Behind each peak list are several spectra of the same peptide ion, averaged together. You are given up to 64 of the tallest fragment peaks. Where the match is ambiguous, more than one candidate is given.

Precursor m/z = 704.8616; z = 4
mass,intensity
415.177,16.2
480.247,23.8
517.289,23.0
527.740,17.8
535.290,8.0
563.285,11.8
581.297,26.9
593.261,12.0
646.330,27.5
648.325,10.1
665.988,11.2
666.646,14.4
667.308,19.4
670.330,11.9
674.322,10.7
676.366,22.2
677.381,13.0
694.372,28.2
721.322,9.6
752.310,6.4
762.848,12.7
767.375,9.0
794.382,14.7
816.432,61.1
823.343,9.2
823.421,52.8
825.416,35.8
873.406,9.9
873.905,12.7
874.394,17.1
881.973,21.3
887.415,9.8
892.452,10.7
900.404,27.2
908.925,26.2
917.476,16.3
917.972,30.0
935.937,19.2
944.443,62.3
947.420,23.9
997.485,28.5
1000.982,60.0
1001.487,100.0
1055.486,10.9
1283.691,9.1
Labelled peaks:
415.18	internal GEEV
480.25	b(5)
517.29	y(5)
527.74	b(10)²⁺
563.29	b(6)-H2O
581.30	b(6)
646.33	y(6)
648.33	b(12)²⁺
676.37	b(7)-H2O
677.38	b(7)-H2O iso1
694.37	b(7)
767.38	b(14)²⁺
816.43	y(8)
823.42	b(8)
825.42	y(16)²⁺
873.41	b(16)²⁺
873.91	b(16)²⁺ iso1
874.39	b(16)²⁺ iso2
881.97	y(17)²⁺
900.40	b(17)-NH3²⁺
908.93	b(17)²⁺
917.48	y(18)²⁺
917.97	y(18)²⁺ iso1
935.94	b(18)-NH3²⁺
944.44	b(18)²⁺
997.49	y(19)²⁺
1000.98	b(19)²⁺
1001.49	b(19)²⁺ iso1
1283.69	y(13)
Rank 1: AASHITLEC[+57.0215]ALQTHPN[+0.9840]AALIGEEVAAK
Estimated confidence: fairly confident
Mods: carbamidomethylation on C9 and deamidation on N16
Formula: C121H198N34O41S
Calculated mass: 2815.4174 Da
Backbone bonds with an ion: 15 of 26
Stretches of unproven order: A1-I5, T13-H14, P15-N16, I20-G21, E23-K27

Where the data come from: The sample material stems from Zea mays. Fragmentation was done with CID.